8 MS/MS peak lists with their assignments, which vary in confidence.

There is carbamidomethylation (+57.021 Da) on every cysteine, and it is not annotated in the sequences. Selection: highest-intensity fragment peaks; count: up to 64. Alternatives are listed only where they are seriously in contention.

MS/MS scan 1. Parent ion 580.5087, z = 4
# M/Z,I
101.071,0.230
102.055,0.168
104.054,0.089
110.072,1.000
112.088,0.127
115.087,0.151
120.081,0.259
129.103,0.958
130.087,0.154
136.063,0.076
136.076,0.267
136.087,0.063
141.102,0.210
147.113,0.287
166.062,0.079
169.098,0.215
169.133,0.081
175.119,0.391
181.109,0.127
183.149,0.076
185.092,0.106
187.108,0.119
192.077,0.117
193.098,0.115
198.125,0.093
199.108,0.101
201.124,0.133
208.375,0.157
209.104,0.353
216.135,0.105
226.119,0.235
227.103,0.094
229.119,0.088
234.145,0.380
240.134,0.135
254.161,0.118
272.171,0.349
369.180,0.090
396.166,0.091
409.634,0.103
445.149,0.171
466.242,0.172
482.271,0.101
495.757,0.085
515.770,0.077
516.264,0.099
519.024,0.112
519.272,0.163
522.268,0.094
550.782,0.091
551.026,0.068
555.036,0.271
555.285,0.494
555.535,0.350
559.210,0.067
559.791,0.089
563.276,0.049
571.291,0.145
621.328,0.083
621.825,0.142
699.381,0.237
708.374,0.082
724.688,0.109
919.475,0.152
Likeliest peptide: AHS[+79.9663]FNHDVEMQELPRPDSK at M+2
Certainty: 90%
Interpreted peaks: {"imm. H": 110.072, "y1-H2O": 129.103, "y2": 234.145, "b2": 209.104, "y1": 147.113, "imm. F": 120.081, "y6": 699.381, "imm. Q": 101.071, "int(PRPD)": 466.242, "b7++": 445.149, "imm. E": 102.055, "y1-NH3": 130.087, "a2": 181.109, "imm. R-NH3": 112.088, "y2-H2O": 216.135, "b7-H3PO4++": 396.166, "imm. M": 104.054, "b9++": 559.210}

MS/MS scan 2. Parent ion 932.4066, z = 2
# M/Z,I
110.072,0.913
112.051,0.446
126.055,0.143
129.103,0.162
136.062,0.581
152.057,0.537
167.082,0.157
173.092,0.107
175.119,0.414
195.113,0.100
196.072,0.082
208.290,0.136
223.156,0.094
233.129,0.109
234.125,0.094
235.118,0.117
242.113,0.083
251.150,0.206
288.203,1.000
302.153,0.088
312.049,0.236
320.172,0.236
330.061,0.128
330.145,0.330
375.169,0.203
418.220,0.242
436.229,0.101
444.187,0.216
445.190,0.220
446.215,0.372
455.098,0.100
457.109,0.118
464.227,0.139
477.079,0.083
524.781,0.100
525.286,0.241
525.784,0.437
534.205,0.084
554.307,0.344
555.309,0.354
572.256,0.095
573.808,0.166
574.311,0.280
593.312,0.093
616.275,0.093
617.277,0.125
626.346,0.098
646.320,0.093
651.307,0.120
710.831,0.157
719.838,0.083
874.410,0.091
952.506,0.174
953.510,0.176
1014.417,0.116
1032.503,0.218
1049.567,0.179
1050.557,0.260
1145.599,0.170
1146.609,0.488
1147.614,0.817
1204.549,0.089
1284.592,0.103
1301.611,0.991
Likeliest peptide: GSS[+79.9663]LHPGDSTQAQNDIR at M+1
Certainty: 65%
Other candidates: GS[+79.9663]SLHPGDSTQAQNDIR at M+1 (prob. 20%)
Interpreted peaks under the best match: {"y2": 288.203, "y12": 1301.611, "imm. H": 110.072, "y1": 175.119, "y9": 1032.503, "y13-H2O++": 710.831, "b5-H3PO4": 464.227, "y12++": 651.307, "y12-NH3": 1284.592, "y11": 1204.549, "y13++": 719.838}

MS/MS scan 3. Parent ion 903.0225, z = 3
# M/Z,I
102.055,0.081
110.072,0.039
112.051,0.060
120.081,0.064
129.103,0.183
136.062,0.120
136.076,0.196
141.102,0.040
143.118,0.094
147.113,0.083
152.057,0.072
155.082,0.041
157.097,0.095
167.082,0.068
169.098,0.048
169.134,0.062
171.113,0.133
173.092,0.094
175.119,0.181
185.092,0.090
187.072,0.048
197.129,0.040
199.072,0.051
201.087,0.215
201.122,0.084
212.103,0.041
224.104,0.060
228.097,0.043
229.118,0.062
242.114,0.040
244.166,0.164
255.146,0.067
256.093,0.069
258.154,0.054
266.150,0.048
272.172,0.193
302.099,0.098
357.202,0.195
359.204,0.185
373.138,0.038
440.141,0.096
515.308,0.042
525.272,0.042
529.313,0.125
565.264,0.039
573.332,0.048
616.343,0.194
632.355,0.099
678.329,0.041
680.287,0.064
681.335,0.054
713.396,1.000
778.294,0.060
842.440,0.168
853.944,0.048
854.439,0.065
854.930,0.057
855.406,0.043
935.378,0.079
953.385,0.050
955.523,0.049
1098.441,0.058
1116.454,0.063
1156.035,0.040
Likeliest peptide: KGSEYDGSEYGS[+79.9663]ES[+79.9663]DLEPSGLSPR at M+1
Certainty: 90%
Interpreted peaks: {"y7": 713.396, "imm. Y": 136.076, "y7++": 357.202, "y6": 616.343, "y2": 272.172, "y3": 359.204, "y1": 175.119, "y8": 842.440, "int(GL)": 171.113, "y5": 529.313, "int(PS-CO)": 157.097, "int(GL-CO)": 143.118, "int(PS)": 185.092, "int(LS)": 201.122, "imm. E": 102.055, "b9-H2O": 935.378, "int(PS-H2O)": 167.082, "b3-H2O": 255.146, "b6": 680.287, "b10": 1116.454, "int(DL)": 229.118, "int(PSG-H2O)": 224.104, "b10-H2O": 1098.441, "b9": 953.385, "y9": 955.523, "b2-NH3": 169.098, "int(PSG)": 242.114, "b5": 565.264}

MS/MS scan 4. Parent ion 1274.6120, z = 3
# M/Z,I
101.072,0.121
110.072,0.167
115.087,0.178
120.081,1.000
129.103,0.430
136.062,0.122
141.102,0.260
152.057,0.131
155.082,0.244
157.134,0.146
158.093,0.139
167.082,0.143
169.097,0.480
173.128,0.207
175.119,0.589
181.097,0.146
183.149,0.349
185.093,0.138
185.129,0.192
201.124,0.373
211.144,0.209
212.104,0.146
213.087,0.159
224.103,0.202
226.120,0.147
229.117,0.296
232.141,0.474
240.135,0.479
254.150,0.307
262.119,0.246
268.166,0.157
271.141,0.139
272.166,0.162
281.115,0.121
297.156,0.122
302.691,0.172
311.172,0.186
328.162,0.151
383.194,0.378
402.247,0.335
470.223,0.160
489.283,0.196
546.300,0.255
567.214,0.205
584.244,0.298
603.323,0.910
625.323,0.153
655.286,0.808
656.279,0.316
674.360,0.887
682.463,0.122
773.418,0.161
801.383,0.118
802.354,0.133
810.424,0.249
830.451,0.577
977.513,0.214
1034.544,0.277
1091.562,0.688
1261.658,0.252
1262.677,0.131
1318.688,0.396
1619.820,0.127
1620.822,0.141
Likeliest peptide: QPFNNAFGTS[+79.9663]IFSPIGDLQSPGFGGLGGFGVAGGSGLGR at M+1
Certainty: 35%
Other candidates: QPFNNAFGTSIFS[+79.9663]PIGDLQSPGFGGLGGFGVAGGSGLGR at M+1 (prob. 30%); QPFNNAFGT[+79.9663]SIFSPIGDLQSPGFGGLGGFGVAGGSGLGR at M+1 (prob. 20%)
Interpreted peaks under the best match: {"imm. F": 120.081, "y7": 603.323, "y8": 674.360, "b6-NH3": 655.286, "y13": 1091.562, "y1": 175.119, "y10": 830.451, "y2": 232.141, "y16": 1318.688, "int(PIGD)": 383.194, "int(DL-CO)": 201.124, "int(PI-CO)": 183.149, "y4": 402.247, "b5-NH3": 584.244, "int(DL)": 229.117, "y12": 1034.544, "y6": 546.300, "y15": 1261.658, "y19++": 810.424, "int(FN)": 262.119, "int(PG)": 155.082, "y11": 977.513, "int(PI)": 211.144, "y5": 489.283, "y9": 773.418, "int(PIG)": 268.166, "b2": 226.120, "int(SP-H2O)": 167.082, "y19 iso1": 1620.822, "y1-NH3": 158.093, "int(SP)": 185.093, "b7-NH3": 802.354, "y19": 1619.820, "a1": 101.072}

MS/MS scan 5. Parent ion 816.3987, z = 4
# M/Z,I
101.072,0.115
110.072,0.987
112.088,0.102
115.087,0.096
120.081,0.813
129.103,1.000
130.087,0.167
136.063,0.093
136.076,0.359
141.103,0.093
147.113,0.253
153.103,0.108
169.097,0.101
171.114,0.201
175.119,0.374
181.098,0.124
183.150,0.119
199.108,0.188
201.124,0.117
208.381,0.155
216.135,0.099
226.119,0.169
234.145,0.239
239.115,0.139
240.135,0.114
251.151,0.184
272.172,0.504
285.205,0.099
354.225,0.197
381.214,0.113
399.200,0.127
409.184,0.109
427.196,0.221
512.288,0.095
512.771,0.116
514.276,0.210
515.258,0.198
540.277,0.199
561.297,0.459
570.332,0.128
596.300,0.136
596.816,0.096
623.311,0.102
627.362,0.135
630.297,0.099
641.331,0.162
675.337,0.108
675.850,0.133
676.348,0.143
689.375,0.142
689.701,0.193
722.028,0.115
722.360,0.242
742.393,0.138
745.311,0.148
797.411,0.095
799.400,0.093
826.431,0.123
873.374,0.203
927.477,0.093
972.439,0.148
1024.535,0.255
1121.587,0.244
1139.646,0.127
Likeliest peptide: STTHLTPT[+79.9663]PSRPSTQHGATTPPTGSSTLFSK at M+2
Certainty: 60%
Other candidates: STTHLTPTPS[+79.9663]RPSTQHGATTPPTGSSTLFSK at M+2 (prob. 10%); STTHLTPTPSRPSTQHGATT[+79.9663]PPTGSSTLFSK at M+2 (prob. 5%)
Interpreted peaks under the best match: {"y1-H2O": 129.103, "imm. H": 110.072, "imm. F": 120.081, "y11++": 561.297, "y10": 1024.535, "y1": 147.113, "y11": 1121.587, "y2": 234.145, "b4": 427.196, "b5": 540.277, "y1-NH3": 130.087, "b6": 641.331, "a4": 399.200, "y8": 826.431, "y10++": 512.771, "imm. Q": 101.072, "y3": 381.214, "b4-H2O": 409.184, "b6-H2O": 623.311, "imm. R-NH3": 112.088, "y2-H2O": 216.135, "b11++": 630.297, "a5": 512.288, "y9": 927.477}

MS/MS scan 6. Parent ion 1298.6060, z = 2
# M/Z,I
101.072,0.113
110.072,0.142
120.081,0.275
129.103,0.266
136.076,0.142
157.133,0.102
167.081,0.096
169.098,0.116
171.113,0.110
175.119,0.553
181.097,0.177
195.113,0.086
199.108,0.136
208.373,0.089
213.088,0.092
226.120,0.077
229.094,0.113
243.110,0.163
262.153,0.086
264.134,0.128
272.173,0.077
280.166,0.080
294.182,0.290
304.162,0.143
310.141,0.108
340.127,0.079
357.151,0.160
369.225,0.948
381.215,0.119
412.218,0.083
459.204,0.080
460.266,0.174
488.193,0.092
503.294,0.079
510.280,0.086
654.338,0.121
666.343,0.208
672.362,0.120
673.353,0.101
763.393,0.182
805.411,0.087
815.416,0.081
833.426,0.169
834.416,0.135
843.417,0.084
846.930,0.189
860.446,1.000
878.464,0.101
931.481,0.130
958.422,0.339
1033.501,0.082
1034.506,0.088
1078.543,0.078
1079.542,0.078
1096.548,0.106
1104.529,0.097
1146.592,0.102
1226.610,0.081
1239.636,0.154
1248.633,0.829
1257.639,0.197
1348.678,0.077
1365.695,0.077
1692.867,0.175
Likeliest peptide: VMNNQFAPPVSFSFAPPPMS[+79.9663]PPR at M+1
Certainty: 80%
Interpreted peaks: {"y8-H3PO4": 860.446, "y3": 369.225, "y1": 175.119, "y8": 958.422, "int(PPV)": 294.182, "imm. F": 120.081, "y6-H3PO4": 666.343, "y16-H3PO4++": 846.930, "y7-H3PO4": 763.393, "y16-H3PO4": 1692.867, "int(NNQ)": 357.151, "y9-H3PO4": 931.481, "int(PPVS)": 381.215, "imm. Q": 101.072, "int(MNNQ)": 488.193, "b4": 459.204, "y10-H3PO4 iso1": 1079.542, "y10-H3PO4": 1078.543, "y2": 272.173}

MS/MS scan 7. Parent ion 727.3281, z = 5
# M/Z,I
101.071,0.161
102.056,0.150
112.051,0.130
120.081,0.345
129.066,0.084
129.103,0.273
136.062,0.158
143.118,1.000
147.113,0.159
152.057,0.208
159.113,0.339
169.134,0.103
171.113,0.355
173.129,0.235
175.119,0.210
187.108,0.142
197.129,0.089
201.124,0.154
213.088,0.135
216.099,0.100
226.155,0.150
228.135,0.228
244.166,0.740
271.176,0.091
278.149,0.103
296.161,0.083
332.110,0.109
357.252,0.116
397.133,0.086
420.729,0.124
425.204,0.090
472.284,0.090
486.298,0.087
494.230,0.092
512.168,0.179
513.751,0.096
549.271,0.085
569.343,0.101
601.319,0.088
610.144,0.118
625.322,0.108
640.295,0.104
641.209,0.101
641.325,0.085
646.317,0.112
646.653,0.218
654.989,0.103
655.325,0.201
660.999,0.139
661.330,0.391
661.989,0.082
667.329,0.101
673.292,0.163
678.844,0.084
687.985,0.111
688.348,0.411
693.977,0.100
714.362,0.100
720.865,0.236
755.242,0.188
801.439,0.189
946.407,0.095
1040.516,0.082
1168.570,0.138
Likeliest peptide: GIGAGDSRPGAS[+79.9663]LGAAPDSDDENPPTESQLSEDLPK at M+2
Certainty: 55%
Other candidates: GIGAGDSRPGASLGAAPDS[+79.9663]DDENPPTESQLSEDLPK at M+2 (prob. 20%); GIGAGDS[+79.9663]RPGASLGAAPDSDDENPPTESQLSEDLPK at M+2 (prob. 5%)
Interpreted peaks under the best match: {"a2": 143.118, "y2": 244.166, "y6": 688.348, "b2": 171.113, "y1-H2O": 129.103, "y13++": 720.865, "b3": 228.135, "y7": 801.439, "imm. Q": 101.071, "y1": 147.113, "y2-H2O": 226.155, "imm. E": 102.056, "y3": 357.252, "int(SED)": 332.110, "b15-H3PO4++": 625.322, "int(PPTESQ)": 640.295, "int(PPT-H2O)": 278.149, "b8": 714.362, "y4": 472.284, "int(PPTE)": 425.204, "y5": 601.319, "int(PPT)": 296.161}

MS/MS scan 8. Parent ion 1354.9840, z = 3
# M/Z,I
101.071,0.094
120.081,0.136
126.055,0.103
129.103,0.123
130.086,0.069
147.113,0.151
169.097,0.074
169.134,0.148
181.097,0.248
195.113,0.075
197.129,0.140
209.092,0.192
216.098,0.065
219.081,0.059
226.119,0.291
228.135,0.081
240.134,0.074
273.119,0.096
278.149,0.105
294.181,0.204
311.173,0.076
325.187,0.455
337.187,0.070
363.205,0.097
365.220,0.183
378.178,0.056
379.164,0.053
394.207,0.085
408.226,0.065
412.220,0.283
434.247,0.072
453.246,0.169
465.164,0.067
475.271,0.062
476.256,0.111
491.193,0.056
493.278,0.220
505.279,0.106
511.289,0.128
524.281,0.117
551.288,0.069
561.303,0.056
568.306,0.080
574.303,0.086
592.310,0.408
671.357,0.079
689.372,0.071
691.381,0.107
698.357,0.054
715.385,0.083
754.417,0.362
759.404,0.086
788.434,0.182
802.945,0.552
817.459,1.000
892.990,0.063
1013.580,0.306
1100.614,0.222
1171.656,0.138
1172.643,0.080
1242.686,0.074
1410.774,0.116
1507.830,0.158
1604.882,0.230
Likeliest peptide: SMSGQSFDDVFGPSLNVPVQS[+79.9663]PTPPPAAASPVPQVQAFK at M+1
Certainty: 35%
Other candidates: SMSGQS[+79.9663]FDDVFGPSLNVPVQSPTPPPAAASPVPQVQAFK at M+1 (prob. 20%); SMSGQSFDDVFGPSLNVPVQSPT[+79.9663]PPPAAASPVPQVQAFK at M+1 (prob. 20%); SMSGQSFDDVFGPS[+79.9663]LNVPVQSPTPPPAAASPVPQVQAFK at M+1 (prob. 5%)
Interpreted peaks under the best match: {"y7": 817.459, "y16++": 802.945, "int(PVQ)": 325.187, "y15++": 754.417, "y9": 1013.580, "int(PQ)": 226.119, "int(PSLN)": 412.220, "y16": 1604.882, "y10": 1100.614, "y4": 493.278, "y2": 294.181, "y3": 365.220, "int(PQVQ)": 453.246, "y15": 1507.830, "y1": 147.113, "int(VP-CO)": 169.134, "int(VP)": 197.129, "y11": 1171.656, "imm. F": 120.081, "int(PSLNV)": 511.289, "y1-H2O": 129.103, "int(PQVQA)": 524.281, "y14": 1410.774, "y4-NH3": 476.256, "int(PPPAAA)": 505.279, "int(PPPA)": 363.205, "int(SGQ)": 273.119, "imm. Q": 101.071, "int(LN)": 228.135, "int(PQVQAF)": 671.357, "int(NVP)": 311.173, "int(PP)": 195.113, "y12": 1242.686, "int(PA)": 169.097, "int(PAA)": 240.134, "int(PPAA)": 337.187, "y1-NH3": 130.086, "int(SFDD)": 465.164, "int(PPAAA)": 408.226, "int(QS)": 216.098, "y18-H2O++": 892.990, "y4-H2O": 475.271, "b2": 219.081, "int(PTPPPA)": 561.303, "b5": 491.193}

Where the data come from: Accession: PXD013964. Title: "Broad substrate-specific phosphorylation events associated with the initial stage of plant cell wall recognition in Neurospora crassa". The sample was obtained from Neurospora crassa. Protease used: trypsin. The instrument was Q Exactive.